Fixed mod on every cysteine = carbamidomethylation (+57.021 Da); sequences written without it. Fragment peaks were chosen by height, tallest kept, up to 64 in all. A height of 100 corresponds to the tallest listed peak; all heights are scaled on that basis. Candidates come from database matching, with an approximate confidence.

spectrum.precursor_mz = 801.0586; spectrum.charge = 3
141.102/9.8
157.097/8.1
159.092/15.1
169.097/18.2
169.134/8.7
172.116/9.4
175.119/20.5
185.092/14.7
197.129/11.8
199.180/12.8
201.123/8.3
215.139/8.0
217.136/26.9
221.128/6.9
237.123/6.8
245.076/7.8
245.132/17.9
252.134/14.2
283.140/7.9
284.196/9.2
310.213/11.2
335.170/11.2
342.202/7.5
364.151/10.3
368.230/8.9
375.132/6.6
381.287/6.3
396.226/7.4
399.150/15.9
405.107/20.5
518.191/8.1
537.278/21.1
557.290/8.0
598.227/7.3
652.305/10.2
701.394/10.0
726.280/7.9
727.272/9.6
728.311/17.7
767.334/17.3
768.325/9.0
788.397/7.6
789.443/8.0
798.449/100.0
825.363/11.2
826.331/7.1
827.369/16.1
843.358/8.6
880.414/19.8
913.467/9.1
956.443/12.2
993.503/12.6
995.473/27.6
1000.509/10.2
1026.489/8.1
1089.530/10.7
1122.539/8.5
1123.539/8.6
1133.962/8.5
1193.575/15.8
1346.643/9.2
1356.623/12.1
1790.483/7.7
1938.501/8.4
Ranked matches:
* QAWNDEVLVGSTTSDPANIVER: 90%
PTMs: none; Chemical formula: C102H161N29O38; Calculated mass: 2400.1557 Da; Precursor mass error: -0.7 ppm; Matched intensity: 32%; Cleavages seen: 8 of 21; Source protein: Large ribosomal subunit protein mL46 (MMYC01_200263, A0A175WH70); Protein positions: 166-187; Protein's organism: Madurella mycetomatis; Precursor neutral mass: 2400.154 Da; Residues whose order the peaks leave open: Q1-V7, G10-T13, A17-E21
Assigned peaks:
- imm(W), 159.092
- y1, 175.119
- internal PAN, 283.140
- y6-18^2+, 342.202
- internal PANI, 396.226
- b5-17, 598.227
- y6, 701.394
- b6-18, 726.280
- b6-17, 727.272
- y7, 798.449
- b7-18, 825.363
- b7-17, 826.331
- b7, 843.358
- y8, 913.467
- b8, 956.443
- y9, 1000.509
- y13, 1346.643

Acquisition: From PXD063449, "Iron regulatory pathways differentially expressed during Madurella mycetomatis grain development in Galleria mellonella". The sample material stems from Madurella mycetomatis. Proteolysis was carried out with trypsin. Peptides were fragmented with HCD and the spectra were recorded on Q Exactive.